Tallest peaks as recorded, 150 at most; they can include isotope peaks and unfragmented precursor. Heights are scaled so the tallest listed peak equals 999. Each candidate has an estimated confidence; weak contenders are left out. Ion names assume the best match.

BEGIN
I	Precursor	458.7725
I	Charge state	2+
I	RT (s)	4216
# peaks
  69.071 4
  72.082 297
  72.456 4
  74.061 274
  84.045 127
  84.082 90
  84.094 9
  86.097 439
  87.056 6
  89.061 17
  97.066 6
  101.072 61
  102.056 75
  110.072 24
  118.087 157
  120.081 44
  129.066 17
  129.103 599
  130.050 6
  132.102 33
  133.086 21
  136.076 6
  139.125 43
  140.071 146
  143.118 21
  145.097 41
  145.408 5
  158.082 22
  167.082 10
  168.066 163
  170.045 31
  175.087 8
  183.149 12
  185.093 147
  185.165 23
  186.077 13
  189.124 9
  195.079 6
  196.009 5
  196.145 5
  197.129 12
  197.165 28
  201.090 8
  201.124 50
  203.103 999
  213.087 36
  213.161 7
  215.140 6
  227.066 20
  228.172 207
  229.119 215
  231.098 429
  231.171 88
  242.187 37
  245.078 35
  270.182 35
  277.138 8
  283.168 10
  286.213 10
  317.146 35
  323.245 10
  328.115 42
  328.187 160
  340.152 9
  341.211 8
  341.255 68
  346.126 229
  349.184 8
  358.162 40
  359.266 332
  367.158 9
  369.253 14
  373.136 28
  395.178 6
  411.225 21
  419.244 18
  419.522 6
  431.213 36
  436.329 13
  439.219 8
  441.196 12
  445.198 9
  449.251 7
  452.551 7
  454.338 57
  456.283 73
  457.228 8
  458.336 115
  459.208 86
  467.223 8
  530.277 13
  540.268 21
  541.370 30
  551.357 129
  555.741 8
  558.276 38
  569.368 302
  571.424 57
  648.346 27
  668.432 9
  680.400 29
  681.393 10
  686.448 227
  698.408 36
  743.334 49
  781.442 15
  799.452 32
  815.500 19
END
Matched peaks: [(118.087, "y1"), (231.171, "y2"), (359.266, "y3"), (571.424, "y5"), (286.213, "y5(2+)"), (686.448, "y6"), (815.500, "y7"), (231.098, "b2"), (346.126, "b3"), (558.276, "b5"), (799.452, "b7"), (213.161, "y2-18"), (341.255, "y3-18"), (668.432, "y6-18"), (213.087, "b2-18"), (328.115, "b3-18"), (441.196, "b4-18"), (540.268, "b5-18"), (781.442, "b7-18"), (74.061, "a1"), (203.103, "a2"), (201.124, "internal DL-28"), (227.066, "internal ED-18"), (228.172, "internal VK"), (229.119, "internal DL"), (242.187, "internal KL"), (245.078, "internal ED"), (328.187, "internal DLV"), (340.152, "internal EDL-18"), (358.162, "internal EDL"), (454.338, "internal LVKL"), (456.283, "internal DLVK"), (457.228, "internal EDLV"), (72.082, "imm(V)"), (84.045, "imm(E-18)"), (84.082, "imm(K-17)"), (86.097, "imm(L/I)"), (102.056, "imm(E)")]
Proposed peptide: TEDLVKLV (98%)
Modifications: none
Chemical formula: C41H73N9O14
Theoretical neutral mass: 915.5277 Da
Precursor mass error: +3.0 ppm
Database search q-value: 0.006
Measured neutral mass: 915.530 Da

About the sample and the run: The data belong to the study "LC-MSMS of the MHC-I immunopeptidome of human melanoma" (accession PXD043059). The sample under study is from Homo sapiens. Recorded for this sample: extract: MHC class I immunoprecipitated peptides. Enzyme: none (no digestion step). Mass spectrometer: orbitrap.